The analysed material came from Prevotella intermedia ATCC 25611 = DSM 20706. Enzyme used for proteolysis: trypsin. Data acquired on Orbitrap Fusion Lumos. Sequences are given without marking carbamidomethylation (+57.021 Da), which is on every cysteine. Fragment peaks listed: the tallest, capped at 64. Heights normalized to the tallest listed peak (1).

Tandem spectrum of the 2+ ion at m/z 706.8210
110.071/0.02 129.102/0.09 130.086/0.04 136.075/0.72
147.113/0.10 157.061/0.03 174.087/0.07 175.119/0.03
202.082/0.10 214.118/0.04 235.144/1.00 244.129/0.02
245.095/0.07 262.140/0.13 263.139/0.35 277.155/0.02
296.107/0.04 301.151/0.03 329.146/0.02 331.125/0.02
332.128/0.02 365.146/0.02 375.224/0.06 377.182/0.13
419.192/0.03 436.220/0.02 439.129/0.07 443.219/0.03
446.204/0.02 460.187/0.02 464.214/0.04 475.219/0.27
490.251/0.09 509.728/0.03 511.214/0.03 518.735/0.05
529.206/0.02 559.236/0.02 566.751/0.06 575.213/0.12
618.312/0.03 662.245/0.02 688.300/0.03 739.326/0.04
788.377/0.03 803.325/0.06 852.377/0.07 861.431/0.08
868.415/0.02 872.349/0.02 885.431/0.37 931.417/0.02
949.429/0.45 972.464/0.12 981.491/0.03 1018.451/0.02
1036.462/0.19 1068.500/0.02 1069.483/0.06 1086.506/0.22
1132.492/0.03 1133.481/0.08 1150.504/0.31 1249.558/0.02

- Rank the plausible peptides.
  YVNSPM[Oxidation]SQDIDK, 0.99

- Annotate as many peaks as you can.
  {"129.102": "y1-H2O+", "130.086": "y1-NH3+", "136.075": "imm. Y", "147.113": "y1+", "174.087": "int NS-CO", "202.082": "int NS", "214.118": "int VN", "235.144": "a2+", "244.129": "y2-H2O+", "245.095": "int PM[Oxidation]", "262.140": "y2+", "263.139": "b2+", "301.151": "int VNS", "331.125": "int SQD", "332.128": "int SPM[Oxidation]", "375.224": "y3+", "377.182": "b3+", "436.220": "a4+", "443.219": "y8-CH4SO++", "446.204": "b4-H2O+", "460.187": "int PM[Oxidation]SQ", "464.214": "b4+", "475.219": "y8++", "490.251": "y4+", "509.728": "y9-H2O++", "518.735": "y9++", "566.751": "y10-H2O++", "575.213": "int PM[Oxidation]SQD", "618.312": "y5+", "688.300": "int PM[Oxidation]SQDI", "788.377": "y7-CH4SO+", "852.377": "y7+", "885.431": "y8-CH4SO+", "931.417": "y8-H2O+", "949.429": "y8+", "972.464": "y9-CH4SO+", "1018.451": "y9-H2O+", "1036.462": "y9+", "1086.506": "y10-CH4SO+", "1132.492": "y10-H2O+", "1150.504": "y10+"}

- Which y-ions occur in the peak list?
  y1, y2, y3, y4, y5, y7, y8, y9 and y10.

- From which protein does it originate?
  Ancillary SecYEG translocon subunit/Cell division coordinator CpoB TPR domain-containing protein (CTI18_12565, A0A2A6EKK3), residues 206 to 217 (other genes whose proteins hold it: 8).

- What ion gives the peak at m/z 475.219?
  The peak at m/z 475.219 is the ion y8++, which here means the last 8 residues (PMSQDIDK), charge 2+.

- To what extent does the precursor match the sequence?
  The m/z should be 706.8217 in theory, so the error is -1.1 ppm.